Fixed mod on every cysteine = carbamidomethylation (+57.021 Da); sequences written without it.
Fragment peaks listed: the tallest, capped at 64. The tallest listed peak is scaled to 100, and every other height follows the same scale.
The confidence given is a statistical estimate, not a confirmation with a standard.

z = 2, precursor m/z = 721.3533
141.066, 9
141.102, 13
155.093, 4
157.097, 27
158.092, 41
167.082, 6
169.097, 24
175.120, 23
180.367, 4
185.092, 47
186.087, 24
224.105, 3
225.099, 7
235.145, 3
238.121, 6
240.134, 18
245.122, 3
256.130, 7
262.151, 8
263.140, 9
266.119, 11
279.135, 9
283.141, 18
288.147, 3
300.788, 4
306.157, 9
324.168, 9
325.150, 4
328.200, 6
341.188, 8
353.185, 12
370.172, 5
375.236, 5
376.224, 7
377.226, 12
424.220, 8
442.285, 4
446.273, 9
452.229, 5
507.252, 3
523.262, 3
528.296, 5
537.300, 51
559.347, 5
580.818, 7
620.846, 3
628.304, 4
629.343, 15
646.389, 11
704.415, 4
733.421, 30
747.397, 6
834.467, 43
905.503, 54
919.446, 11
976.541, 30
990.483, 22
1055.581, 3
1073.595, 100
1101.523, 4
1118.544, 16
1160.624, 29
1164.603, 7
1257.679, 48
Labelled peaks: y1 at 175.120, y5 at 747.397, y7 at 919.446, y8 at 990.483, y9 at 1118.544, y10++ at 628.304, b3 at 324.168, b4 at 452.229, b5 at 523.262, y1-NH3 at 158.092, y9-NH3 at 1101.523, b2-H2O at 169.097, b3-H2O at 306.157
Putative peptide: VSHQAGDCWLIR, probability 0.99
Mods: only the fixed ones
Calculated monoisotopic mass: 1440.6932 Da
Matched intensity: 19%
Bond coverage: 6 of 11
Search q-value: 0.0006
Protein's organism: Rattus norvegicus
Residues whose order the peaks leave open: V1-S2, G6-D7, C8-I11
Looks chimeric with: NAPSPAATSSLAISR, 2+, precursor 721.89. Ions: b2 at 186.087, y2 at 262.151, b3 at 283.141, b4 at 370.172, y3 at 375.236, y4 at 446.273, y6 at 646.389, y7 at 733.421, y8 at 834.467, y9 at 905.503, y10 at 976.541, y11 at 1073.595, y12 at 1160.624, y13 at 1257.679

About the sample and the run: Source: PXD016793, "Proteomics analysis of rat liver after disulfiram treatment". The sample was taken from Rattus norvegicus. Conditions of this sample: strain: Sprague-Dawley; material: liver; treatment: disulfiram; dose: 100 mg/kg body weight; medium: standard diet; time: 12 weeks. Proteins were digested with trypsin. The peptide ions were fragmented by HCD; the mass spectrometer was Q Exactive.